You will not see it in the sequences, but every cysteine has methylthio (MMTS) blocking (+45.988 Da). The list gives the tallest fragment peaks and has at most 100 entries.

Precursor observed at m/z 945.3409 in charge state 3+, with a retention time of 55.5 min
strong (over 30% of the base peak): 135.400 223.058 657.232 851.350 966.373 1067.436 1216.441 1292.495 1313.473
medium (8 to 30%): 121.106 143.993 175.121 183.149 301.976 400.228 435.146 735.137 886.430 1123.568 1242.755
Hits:
#1 TCPLNMQHQECGSPCTDTCSNPQR - highly likely
Chemical formula: C106H172N34O39S9 | Protein match: Mucin-5B (MUC5B, Q9HC84) | Order taken from the database: T1-C2, P3-S13, T18-N21, P22-Q23
Peak identities:
mz,ion
1292.495,y22++
1313.473,y11+
851.350,y7+
223.058,a2+
657.232,y11++
1067.436,y9+
966.373,y8+
1216.441,y10+
400.228,y3+
175.121,y1+

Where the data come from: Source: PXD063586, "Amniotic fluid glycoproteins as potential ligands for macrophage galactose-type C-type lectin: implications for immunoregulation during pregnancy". The sample comes from Homo sapiens. Sample conditions: material: amniotic fluid. Digest: trypsin. The mass spectrometer was Orbitrap Exploris 480.